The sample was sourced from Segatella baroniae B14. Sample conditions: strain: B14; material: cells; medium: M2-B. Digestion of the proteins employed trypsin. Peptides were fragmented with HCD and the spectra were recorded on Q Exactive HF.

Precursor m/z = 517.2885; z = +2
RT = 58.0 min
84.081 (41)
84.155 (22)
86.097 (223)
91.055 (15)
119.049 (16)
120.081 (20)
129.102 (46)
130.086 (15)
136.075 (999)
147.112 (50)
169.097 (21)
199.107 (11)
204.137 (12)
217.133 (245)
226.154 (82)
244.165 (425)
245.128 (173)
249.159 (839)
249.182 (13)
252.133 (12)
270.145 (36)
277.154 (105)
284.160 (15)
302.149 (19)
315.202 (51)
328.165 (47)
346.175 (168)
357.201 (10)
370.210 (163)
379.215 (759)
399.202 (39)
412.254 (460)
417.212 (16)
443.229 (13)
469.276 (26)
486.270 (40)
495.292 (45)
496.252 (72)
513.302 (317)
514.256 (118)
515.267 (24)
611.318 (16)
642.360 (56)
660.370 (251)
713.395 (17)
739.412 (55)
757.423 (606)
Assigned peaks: 147.112 is y1; 244.165 is y2; 315.202 is y3; 412.254 is y4; 513.302 is y5; 660.370 is y6; 757.423 is y7; 379.215 is y7(2+); 277.154 is b2; 129.102 is y1-H2O; 130.086 is y1-NH3; 226.154 is y2-H2O; 495.292 is y5-H2O; 642.360 is y6-H2O; 739.412 is y7-H2O; 370.210 is y7-H2O(2+); 249.159 is a2; 169.097 is int. PA; 199.107 is int. TP; 217.133 is int. PF-CO; 245.128 is int. PF; 252.133 is int. TPA-H2O; 270.145 is int. TPA; 328.165 is int. PFT-H2O; 346.175 is int. PFT; 417.212 is int. FTPA; 443.229 is int. PFTP; 611.318 is int. PFTPAP; 84.081 is immonium K-NH3; 86.097 is immonium L/I; 120.081 is immonium F; 136.075 is immonium Y
Proposed sequence: YLPFTPAPK
Assignment confidence: 99%
Elemental formula: C52H76N10O12 | Mass error: -1.9 ppm | Share of listed intensity explained: 93% | Cleavages seen: 7 of 8 | Species: Segatella baroniae | Neutral mass: 1032.562 Da | Order not shown by the fragments: Y1-L2